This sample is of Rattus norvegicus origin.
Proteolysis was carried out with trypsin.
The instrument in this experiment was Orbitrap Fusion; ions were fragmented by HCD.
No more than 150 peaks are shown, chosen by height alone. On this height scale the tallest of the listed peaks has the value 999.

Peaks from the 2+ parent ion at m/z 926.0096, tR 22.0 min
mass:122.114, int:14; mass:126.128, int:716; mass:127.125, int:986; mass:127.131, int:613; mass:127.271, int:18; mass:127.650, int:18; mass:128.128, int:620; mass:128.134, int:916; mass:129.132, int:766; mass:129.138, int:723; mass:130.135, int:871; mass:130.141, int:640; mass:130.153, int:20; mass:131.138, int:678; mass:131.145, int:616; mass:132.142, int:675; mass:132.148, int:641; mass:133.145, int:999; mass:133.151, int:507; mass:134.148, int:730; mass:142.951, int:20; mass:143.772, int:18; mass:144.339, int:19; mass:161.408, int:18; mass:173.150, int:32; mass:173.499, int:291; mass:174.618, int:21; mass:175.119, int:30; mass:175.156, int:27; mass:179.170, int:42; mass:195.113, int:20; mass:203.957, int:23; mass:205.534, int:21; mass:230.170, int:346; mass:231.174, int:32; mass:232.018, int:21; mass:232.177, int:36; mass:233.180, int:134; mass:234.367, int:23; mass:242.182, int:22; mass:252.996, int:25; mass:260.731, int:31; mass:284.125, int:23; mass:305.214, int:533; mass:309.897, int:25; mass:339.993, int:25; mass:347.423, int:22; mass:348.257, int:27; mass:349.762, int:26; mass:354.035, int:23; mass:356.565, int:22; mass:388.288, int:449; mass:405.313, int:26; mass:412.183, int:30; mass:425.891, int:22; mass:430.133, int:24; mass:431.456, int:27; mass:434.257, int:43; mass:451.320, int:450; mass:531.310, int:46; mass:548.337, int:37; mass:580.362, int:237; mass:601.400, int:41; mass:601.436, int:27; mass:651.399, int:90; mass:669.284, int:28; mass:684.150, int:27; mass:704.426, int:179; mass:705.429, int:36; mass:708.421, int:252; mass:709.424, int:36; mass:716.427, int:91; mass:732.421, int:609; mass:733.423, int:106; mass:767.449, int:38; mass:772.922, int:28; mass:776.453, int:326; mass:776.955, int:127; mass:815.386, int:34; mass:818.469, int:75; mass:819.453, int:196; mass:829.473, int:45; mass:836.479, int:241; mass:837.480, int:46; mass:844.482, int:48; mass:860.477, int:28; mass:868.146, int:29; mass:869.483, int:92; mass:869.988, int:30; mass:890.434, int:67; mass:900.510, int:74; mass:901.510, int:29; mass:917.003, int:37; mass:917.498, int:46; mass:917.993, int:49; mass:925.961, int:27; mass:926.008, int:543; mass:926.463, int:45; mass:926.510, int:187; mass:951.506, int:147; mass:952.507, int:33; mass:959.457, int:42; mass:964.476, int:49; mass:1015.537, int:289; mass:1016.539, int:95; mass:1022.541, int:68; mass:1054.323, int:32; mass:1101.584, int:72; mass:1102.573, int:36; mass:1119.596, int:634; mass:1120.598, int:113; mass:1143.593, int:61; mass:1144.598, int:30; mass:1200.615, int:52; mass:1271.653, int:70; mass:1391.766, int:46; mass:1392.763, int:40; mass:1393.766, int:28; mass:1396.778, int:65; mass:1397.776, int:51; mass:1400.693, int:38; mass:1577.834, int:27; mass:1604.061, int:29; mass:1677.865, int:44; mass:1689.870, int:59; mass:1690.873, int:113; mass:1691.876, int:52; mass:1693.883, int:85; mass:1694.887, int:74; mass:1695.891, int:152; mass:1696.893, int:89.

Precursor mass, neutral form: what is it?
The calculation (m/z − 1.00728) × 2 returns 1850.005 Da.

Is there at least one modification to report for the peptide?
Yes. What should be reported: acetylation on the N-terminus, a TMTpro tag on K4 and a TMTpro tag on K12.

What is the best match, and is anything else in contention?
(ac)-AADK(tmtpro)PADQGAEK(tmtpro) [99%]

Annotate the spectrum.
451.32 [y1], 580.36 [y2], 651.40 [y3], 708.42 [y4], 836.48 [y5], 951.51 [y6], 1022.54 [y7], 1119.60 [y8], 776.45 [y9^2], 869.48 [y11^2], 732.42 [b4], 829.47 [b5], 900.51 [b6], 1015.54 [b7], 1143.59 [b8], 1200.62 [b9], 1271.65 [b10], 1400.69 [b11], 818.47 [y5-H2O], 819.45 [y5-NH3], 1101.58 [y8-H2O], 1102.57 [y8-NH3], 767.45 [y9-H2O^2], 860.48 [y11-H2O^2], 704.43 [a4], 917.00 [parent-H2O^2], 917.50 [parent-NH3^2], 926.01 [parent^2], 284.13 [int. PAD], 412.18 [int. PADQ], 548.34 [int. DK(tmtpro)], 601.40 [int. K(tmtpro)PA], 716.43 [int. ADK(tmtpro)P], 305.21 [cleaved tag], 126.13 [reporter ion], 127.13 [reporter ion], 127.13 [reporter ion], 128.13 [reporter ion], 128.13 [reporter ion], 129.13 [reporter ion], 129.14 [reporter ion], 130.14 [reporter ion], 130.14 [reporter ion], 131.14 [reporter ion], 131.15 [reporter ion], 132.14 [reporter ion], 132.15 [reporter ion], 133.15 [reporter ion], 133.15 [reporter ion], 134.15 [reporter ion], 705.43 [a4 iso1], 709.42 [y4 iso1], 733.42 [b4 iso1], 776.96 [y9^2 iso1], 837.48 [y5 iso1], 869.99 [y11^2 iso1], 901.51 [b6 iso1], 917.99 [parent-NH3^2 iso1], 926.51 [parent^2 iso1], 952.51 [y6 iso1], 1016.54 [b7 iso1], 1120.60 [y8 iso1], 1144.60 [b8 iso1]

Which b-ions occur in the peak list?
b4, b5, b6, b7, b8, b9, b10 and b11.

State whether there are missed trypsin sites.
None present.

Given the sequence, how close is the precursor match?
The error is +0.8 ppm, given a calculated m/z of 926.0088.